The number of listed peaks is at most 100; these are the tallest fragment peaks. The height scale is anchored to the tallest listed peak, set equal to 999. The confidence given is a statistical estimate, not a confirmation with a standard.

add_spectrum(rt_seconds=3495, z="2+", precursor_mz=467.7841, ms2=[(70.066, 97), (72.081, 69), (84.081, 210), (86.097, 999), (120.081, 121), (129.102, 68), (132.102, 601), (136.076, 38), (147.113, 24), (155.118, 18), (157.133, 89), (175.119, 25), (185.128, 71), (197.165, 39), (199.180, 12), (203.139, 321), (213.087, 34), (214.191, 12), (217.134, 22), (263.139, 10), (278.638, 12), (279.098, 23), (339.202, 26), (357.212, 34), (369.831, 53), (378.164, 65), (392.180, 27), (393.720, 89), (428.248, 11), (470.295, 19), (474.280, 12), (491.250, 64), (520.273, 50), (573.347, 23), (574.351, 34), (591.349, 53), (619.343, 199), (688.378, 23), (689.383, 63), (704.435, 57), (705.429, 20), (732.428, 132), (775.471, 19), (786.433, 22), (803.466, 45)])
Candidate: KLDYVLAL 0.98
Modified residues: none
Chemical formula: C45H75N9O12
Error: +0.1 ppm
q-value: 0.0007
Peptide ends: one end was not made by the enzyme
Fragment assignments: {"Imm-V": 72.08, "Imm-K-NH3": 84.08, "Imm-L/I": 86.10, "y1+": 132.10, "Imm-Y": 136.08, "y2-H2O+": 185.13, "y2+": 203.14, "a2+": 214.19, "YV internal": 263.14, "DY internal": 279.10, "b3-H2O+": 339.20, "b3+": 357.21, "DYV internal": 378.16, "LDY internal": 392.18, "b7-NH3++": 393.72, "LDYV internal": 491.25, "b4+": 520.27, "a5+": 591.35, "b5+": 619.34, "a6+": 704.44, "b6+": 732.43, "a7+": 775.47, "b7-NH3+": 786.43, "b7+": 803.47}

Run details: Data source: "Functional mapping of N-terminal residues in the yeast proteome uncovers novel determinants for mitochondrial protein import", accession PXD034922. organism=Saccharomyces cerevisiae. Sample details: strain: BY4741; material: cells; genotype: ARD1-protein A tagged; treatment: bait Ard1p (NatA); extract: IgG affinity purification of translating ribosomes (sel-TRAP). The enzyme used for digestion was trypsin. Note that the data were acquired on Q Exactive with HCD fragmentation.